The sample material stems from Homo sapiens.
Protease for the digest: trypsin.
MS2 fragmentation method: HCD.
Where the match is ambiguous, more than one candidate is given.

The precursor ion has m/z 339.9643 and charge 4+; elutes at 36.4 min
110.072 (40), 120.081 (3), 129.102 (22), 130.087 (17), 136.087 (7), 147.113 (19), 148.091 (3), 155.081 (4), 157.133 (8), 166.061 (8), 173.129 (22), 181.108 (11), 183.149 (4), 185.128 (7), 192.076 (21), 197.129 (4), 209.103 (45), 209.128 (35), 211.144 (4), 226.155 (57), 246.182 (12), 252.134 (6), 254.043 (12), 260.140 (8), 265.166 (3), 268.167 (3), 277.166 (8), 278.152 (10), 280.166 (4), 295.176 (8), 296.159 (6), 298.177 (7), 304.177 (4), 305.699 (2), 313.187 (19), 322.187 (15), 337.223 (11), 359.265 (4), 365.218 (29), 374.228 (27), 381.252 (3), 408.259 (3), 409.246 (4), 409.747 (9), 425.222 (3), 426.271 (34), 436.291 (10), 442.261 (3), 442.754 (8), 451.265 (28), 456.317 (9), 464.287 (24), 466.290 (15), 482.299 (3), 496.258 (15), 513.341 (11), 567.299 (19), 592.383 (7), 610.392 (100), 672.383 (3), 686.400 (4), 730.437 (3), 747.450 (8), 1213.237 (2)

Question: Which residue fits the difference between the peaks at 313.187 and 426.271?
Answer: A gap of 113.084 fits leucine or isoleucine (L/I), residue mass 113.084.

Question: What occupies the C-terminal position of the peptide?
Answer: Lysine (K).

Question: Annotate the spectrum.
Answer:
| m/z | ion |
|---|---|
| 147.113 | y1 +K |
| 246.182 | y2 +V |
| 359.265 | y3 +L |
| 456.317 | y4 +P |
| 513.341 | y5 +G |
| 409.747 | y8^2 +AHP |
| 466.290 | y9^2 +L |
| 226.155 | b2 +KP |
| 313.187 | b3 +S |
| 426.271 | b4 +L |
| 610.392 | b6 +LA |
| 305.699 | b6^2 |
| 747.450 | b7 +H |
| 374.228 | b7^2 |
| 451.265 | b9^2 +PG |
| 129.102 | y1-18 |
| 130.087 | y1-17 |
| 209.128 | b2-17 |
| 295.176 | b3-18 |
| 296.159 | b3-17 |
| 148.091 | b3-18^2 |
| 408.259 | b4-18 |
| 409.246 | b4-17 |
| 592.383 | b6-18 |
| 442.261 | b9-18^2 |
| 442.754 | b9-17^2 |
| 155.081 | internal PG |
| 157.133 | internal LA-28 |
| 181.108 | internal AH-28 |
| 183.149 | internal PL-28 |
| 185.128 | internal LA |
| 209.103 | internal AH |
| 211.144 | internal PL |
| 252.134 | internal PGP |
| 268.167 | internal GPL |
| 280.166 | internal PSL-18 |
| 298.177 | internal PSL |
| 322.187 | internal LAH |
| 365.218 | internal PGPL |
| 464.287 | internal PGPLV |
| 482.299 | internal PSLLA |
| 110.072 | immonium H |

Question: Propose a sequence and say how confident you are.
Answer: KPSLLAHPGPLVK (firm)

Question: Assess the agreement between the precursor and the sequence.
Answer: Calculated m/z 339.9645 implies an error of -0.6 ppm.